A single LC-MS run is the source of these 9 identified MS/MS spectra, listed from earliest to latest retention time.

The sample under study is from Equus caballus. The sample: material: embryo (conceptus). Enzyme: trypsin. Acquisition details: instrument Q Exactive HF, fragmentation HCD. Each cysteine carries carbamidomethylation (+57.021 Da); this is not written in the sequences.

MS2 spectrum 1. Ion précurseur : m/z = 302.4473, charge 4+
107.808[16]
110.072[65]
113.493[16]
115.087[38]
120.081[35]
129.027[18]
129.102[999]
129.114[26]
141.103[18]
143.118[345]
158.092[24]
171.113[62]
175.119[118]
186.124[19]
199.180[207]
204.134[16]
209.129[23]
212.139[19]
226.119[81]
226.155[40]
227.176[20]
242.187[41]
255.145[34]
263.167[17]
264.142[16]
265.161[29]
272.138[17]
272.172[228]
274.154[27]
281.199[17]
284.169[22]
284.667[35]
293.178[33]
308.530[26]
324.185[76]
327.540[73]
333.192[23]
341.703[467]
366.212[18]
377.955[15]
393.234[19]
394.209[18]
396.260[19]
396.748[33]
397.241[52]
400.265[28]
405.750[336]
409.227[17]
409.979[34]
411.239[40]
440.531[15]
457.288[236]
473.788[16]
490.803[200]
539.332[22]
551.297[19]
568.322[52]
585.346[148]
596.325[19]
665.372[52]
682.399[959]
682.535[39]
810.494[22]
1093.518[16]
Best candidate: IIGLKPQGKPR
Confidence in the match: secure, 99%
Fragment annotation: {"immonium R": 129.11, "internal IG-28": 143.12, "y1-17": 158.09, "internal IG": 171.11, "y1": 175.12, "internal GK": 186.12, "a2": 199.18, "internal PQ": 226.12, "internal KP": 226.16, "b2": 227.18, "internal LK": 242.19, "y2-17": 255.15, "y2": 272.17, "y5-17^2+": 284.67, "y5^2+": 293.18, "y8^3+": 308.53, "y9^3+": 327.54, "y6-17^2+": 333.19, "y6^2+": 341.70, "internal GLKP": 396.26, "y7-17^2+": 397.24, "y3": 400.27, "y7^2+": 405.75, "y4": 457.29, "y9^2+": 490.80, "y5-17": 568.32, "y5": 585.35, "y6-17": 665.37, "y6": 682.40, "y7": 810.49}

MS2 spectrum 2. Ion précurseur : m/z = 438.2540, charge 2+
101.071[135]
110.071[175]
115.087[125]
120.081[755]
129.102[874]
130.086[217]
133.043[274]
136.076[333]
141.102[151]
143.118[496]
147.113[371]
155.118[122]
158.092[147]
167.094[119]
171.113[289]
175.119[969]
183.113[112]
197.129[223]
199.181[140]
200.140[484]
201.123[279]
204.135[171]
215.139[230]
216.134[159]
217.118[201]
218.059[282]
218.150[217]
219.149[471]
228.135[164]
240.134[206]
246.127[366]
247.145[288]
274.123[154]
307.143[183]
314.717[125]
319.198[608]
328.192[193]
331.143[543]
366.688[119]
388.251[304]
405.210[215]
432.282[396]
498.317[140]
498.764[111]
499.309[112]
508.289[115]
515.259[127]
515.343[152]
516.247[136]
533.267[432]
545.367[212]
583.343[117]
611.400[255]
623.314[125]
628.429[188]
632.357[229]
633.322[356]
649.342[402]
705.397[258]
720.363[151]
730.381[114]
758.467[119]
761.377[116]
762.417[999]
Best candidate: IGCIITAK
Confidence in the match: secure, 99%
Fragment annotation: {"y1-18": 129.10, "y1-17": 130.09, "immonium C(cam)": 133.04, "a2": 143.12, "y1": 147.11, "b2": 171.11, "y2-18": 200.14, "y2-17": 201.12, "y2": 218.15, "y3": 319.20, "b3": 331.14, "y4": 432.28, "y5": 545.37, "y6": 705.40, "y7": 762.42}

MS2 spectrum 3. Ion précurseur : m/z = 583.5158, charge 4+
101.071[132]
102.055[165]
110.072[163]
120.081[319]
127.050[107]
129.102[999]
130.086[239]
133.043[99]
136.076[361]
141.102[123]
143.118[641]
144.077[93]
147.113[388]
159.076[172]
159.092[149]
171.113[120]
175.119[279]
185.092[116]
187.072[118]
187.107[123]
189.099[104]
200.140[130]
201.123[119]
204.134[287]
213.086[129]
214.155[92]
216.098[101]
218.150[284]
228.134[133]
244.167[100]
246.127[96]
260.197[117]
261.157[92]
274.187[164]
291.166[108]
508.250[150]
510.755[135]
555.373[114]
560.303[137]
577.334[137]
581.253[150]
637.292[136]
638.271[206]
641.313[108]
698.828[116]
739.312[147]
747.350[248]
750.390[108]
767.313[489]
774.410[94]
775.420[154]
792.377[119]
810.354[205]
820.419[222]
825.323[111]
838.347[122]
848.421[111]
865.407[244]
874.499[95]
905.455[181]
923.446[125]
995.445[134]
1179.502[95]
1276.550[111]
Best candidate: RYTCGEAPDYDRSQWLDAK
Confidence in the match: probable, 90%
Fragment annotation: {"immonium Q": 101.07, "immonium E": 102.06, "y1-18": 129.10, "y1-17": 130.09, "immonium C(cam)": 133.04, "immonium Y": 136.08, "y1": 147.11, "immonium W": 159.09, "y2-18": 200.14, "y2-17": 201.12, "y2": 218.15, "b4": 581.25, "b5": 638.27, "y10^2+": 641.31, "y11^2+": 698.83, "y12^2+": 747.35, "b6": 767.31, "a7": 810.35, "b7": 838.35}

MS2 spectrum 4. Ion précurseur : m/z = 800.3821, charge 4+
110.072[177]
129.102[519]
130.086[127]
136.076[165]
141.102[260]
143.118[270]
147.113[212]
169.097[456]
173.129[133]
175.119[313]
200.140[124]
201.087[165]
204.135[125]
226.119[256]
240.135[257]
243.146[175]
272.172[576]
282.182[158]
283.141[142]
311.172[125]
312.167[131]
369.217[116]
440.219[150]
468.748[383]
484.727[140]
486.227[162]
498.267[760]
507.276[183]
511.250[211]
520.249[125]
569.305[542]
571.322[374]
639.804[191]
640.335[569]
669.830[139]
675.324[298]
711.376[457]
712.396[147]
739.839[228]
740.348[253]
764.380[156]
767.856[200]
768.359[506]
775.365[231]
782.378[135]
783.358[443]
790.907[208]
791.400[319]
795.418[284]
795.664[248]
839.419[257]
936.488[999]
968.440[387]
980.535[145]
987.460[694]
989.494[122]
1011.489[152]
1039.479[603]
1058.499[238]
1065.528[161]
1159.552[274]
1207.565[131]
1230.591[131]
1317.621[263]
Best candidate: AREEPGQAEAPAAAEALGAGGDNEPQAAAPEPR
Confidence in the match: secure, 99%
Fragment annotation: {"internal AP-28": 141.10, "internal AP": 169.10, "y1": 175.12, "internal AE": 201.09, "internal PQ": 226.12, "internal APA": 240.14, "y2": 272.17, "b5-18^2+": 283.14, "internal APAA": 311.17, "y6-17^2+": 312.17, "y9^2+": 468.75, "b9^2+": 484.73, "b4": 486.23, "y4": 498.27, "internal PAAAEA": 511.25, "b10^2+": 520.25, "y5": 569.31, "b13^2+": 639.80, "y6": 640.34, "b14^2+": 675.32, "y7": 711.38, "b15^2+": 739.84, "y15^2+": 740.35, "b7": 768.36, "b16^2+": 775.37, "y9": 936.49, "b9": 968.44, "y21-18^2+": 987.46, "a10": 1011.49, "b10": 1039.48, "b23-18^2+": 1058.50, "y10": 1065.53, "b12": 1207.57}

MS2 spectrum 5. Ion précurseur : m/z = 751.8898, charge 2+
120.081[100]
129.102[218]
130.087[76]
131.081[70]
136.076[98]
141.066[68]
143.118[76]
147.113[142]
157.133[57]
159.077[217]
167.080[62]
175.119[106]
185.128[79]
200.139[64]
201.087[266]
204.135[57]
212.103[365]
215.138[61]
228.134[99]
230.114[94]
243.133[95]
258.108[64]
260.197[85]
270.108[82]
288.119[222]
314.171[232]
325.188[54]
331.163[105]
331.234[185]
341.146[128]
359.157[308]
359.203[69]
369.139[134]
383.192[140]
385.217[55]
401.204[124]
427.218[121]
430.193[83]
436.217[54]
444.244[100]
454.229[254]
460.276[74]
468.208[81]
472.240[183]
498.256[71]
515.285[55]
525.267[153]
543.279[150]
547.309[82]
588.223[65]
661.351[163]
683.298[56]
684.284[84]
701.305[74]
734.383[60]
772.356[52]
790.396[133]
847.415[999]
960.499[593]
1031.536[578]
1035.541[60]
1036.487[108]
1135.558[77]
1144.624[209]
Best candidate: ASAELALGENSEALK
Confidence in the match: secure, 99%
Fragment annotation: {"y1-18": 129.10, "y1-17": 130.09, "a2": 131.08, "b2-18": 141.07, "y1": 147.11, "internal LA-28": 157.13, "b2": 159.08, "internal LA": 185.13, "internal AE": 201.09, "b3-18": 212.10, "internal EL-28": 215.14, "b3": 230.11, "internal EL": 243.13, "y2": 260.20, "internal SAE-18": 270.11, "internal SAE": 288.12, "internal AEL": 314.17, "a4": 331.16, "y3": 331.23, "b4-18": 341.15, "b4": 359.16, "internal SAEL": 401.20, "a5": 444.24, "b5-18": 454.23, "y4": 460.28, "b5": 472.24, "a6": 515.29, "b6-18": 525.27, "b6": 543.28, "y5": 547.31, "y6": 661.35, "y7": 790.40, "y8": 847.42, "y9": 960.50, "y10": 1031.54, "y11": 1144.62}

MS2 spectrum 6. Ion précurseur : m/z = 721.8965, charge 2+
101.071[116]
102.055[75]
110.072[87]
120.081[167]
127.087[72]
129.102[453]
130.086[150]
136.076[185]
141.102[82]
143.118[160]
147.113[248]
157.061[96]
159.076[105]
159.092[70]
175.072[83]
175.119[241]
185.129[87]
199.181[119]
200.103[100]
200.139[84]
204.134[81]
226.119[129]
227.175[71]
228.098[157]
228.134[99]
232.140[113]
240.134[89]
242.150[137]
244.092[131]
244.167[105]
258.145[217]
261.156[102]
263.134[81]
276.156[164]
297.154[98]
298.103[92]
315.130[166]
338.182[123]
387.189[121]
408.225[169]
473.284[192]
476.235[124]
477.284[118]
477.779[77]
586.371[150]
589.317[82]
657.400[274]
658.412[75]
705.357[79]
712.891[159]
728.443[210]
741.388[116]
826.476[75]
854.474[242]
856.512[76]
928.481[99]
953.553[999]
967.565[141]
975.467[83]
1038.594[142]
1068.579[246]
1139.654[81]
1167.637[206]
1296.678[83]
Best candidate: ELRDAVGILAEEK
Confidence in the match: secure, 99%
Fragment annotation: {"a1": 102.06, "y1-18": 129.10, "y1-17": 130.09, "y1": 147.11, "internal AVG": 228.13, "y2-18": 258.15, "y2": 276.16, "y3-18": 387.19, "y4": 476.24, "y5": 589.32, "p-18^2+": 712.89, "b7": 741.39, "a8": 826.48, "b8": 854.47, "b9": 967.57, "b10": 1038.59, "b11": 1167.64, "b12": 1296.68}

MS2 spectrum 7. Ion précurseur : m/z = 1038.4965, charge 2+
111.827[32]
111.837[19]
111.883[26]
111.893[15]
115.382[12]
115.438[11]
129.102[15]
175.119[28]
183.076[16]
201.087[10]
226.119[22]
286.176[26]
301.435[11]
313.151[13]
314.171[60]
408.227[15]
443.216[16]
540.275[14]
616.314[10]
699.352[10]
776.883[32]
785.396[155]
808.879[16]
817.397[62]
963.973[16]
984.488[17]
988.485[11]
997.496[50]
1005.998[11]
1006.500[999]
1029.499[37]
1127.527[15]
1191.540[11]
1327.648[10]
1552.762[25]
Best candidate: (ac)-SALEPQSINWQM(ox)TSNRR
Confidence in the match: probable, 85%
Could also be: something else - outside chance, 15%
Fragment annotation: {"y1": 175.12, "b2-18": 183.08, "b2": 201.09, "a3": 286.18, "b3": 314.17, "b4": 443.22, "y5-17": 616.31, "y13-64^2+": 785.40, "y13-17^2+": 808.88, "y13^2+": 817.40, "p-64^2+": 1006.50, "p-18^2+": 1029.50, "y9-17": 1191.54}

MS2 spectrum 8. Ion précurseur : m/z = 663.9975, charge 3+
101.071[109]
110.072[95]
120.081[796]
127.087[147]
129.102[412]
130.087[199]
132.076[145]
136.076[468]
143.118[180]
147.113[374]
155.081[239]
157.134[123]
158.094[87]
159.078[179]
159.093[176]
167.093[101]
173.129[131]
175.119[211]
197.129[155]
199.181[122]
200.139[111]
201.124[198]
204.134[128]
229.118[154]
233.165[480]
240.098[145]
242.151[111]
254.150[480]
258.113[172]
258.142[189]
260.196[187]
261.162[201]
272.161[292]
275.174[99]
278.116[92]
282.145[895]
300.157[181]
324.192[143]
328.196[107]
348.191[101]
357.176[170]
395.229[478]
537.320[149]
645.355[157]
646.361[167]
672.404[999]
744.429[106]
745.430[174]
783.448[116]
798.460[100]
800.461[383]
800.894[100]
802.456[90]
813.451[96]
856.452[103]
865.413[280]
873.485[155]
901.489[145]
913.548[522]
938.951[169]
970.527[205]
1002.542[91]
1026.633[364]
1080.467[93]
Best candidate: LFECDRDQLYYNLLK
Confidence in the match: probable, 90%
Fragment annotation: {"immonium Q": 101.07, "immonium F": 120.08, "y1-18": 129.10, "y1-17": 130.09, "immonium Y": 136.08, "y1": 147.11, "a2": 233.17, "y2": 260.20, "b2": 261.16, "internal DQL": 357.18, "y12^2+": 800.89, "y6": 813.45, "y13^2+": 865.41, "y14^2+": 938.95}

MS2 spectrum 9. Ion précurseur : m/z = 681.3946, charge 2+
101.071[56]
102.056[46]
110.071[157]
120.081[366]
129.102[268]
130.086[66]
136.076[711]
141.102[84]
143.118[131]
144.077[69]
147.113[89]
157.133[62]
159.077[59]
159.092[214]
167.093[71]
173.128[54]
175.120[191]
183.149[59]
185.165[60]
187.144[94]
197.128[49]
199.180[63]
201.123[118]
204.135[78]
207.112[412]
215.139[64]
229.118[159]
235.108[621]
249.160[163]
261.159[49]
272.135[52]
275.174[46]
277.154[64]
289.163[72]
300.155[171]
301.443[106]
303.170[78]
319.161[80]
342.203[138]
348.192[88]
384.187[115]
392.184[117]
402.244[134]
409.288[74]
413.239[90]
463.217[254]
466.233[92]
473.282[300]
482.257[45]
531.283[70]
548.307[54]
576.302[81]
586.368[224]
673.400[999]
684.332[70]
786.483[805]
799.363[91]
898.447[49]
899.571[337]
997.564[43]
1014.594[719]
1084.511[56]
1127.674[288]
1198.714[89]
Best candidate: YAIDLLSLALNR
Confidence in the match: secure, 99%
Fragment annotation: {"immonium Y": 136.08, "internal LS-28": 173.13, "y1": 175.12, "internal LS": 201.12, "a2": 207.11, "internal ID": 229.12, "b2": 235.11, "y2-17": 272.14, "y2": 289.16, "internal AID": 300.16, "internal IDL": 342.20, "b3": 348.19, "y3": 402.24, "internal AIDL": 413.24, "b4": 463.22, "y4": 473.28, "a5": 548.31, "b5": 576.30, "y5": 586.37, "y6": 673.40, "y7": 786.48, "y8": 899.57, "y9-17": 997.56, "y9": 1014.59, "y10": 1127.67, "y11": 1198.71}